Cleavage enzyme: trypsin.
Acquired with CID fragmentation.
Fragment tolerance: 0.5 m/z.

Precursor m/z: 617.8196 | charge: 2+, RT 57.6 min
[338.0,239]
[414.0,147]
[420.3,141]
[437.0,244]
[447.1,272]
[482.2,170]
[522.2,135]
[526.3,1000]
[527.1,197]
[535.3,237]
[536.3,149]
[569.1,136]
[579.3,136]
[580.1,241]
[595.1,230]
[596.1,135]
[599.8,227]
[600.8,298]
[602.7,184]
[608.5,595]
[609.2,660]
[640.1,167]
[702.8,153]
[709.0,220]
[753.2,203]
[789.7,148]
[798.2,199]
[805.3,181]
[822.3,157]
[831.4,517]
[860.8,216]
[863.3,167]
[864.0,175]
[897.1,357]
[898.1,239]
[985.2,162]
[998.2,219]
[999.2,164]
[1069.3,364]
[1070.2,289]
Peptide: LVPGDSAGTVTAF
Confidence: 99%
Chemical formula: C55H87N13O19; Theoretical neutral mass: 1233.6241 Da; Precursor mass error: +0.4 ppm; Explained intensity: 38%; Measured neutral mass: 1233.625 Da; Peptide ends: one end was not made by the enzyme
Interpreted peaks:
[338.0,239] = y3
[414.0,147] = unknown
[420.3,141] = unknown
[437.0,244] = y4
[447.1,272] = unknown
[482.2,170] = b5
[522.2,135] = unknown
[526.3,1000] = unknown
[527.1,197] = unknown
[535.3,237] = unknown
[536.3,149] = unknown
[569.1,136] = b6
[579.3,136] = unknown
[580.1,241] = unknown
[595.1,230] = y6
[596.1,135] = unknown
[599.8,227] = unknown
[600.8,298] = unknown
[602.7,184] = unknown
[608.5,595] = p-H2O(2+)
[609.2,660] = unknown
[640.1,167] = b7
[702.8,153] = unknown
[709.0,220] = unknown
[753.2,203] = y8
[789.7,148] = unknown
[798.2,199] = b9
[805.3,181] = unknown
[822.3,157] = unknown
[831.4,517] = unknown
[860.8,216] = unknown
[863.3,167] = unknown
[864.0,175] = unknown
[897.1,357] = b10
[898.1,239] = b10 M+1
[985.2,162] = unknown
[998.2,219] = b11
[999.2,164] = b11 M+1
[1069.3,364] = b12
[1070.2,289] = b12 M+1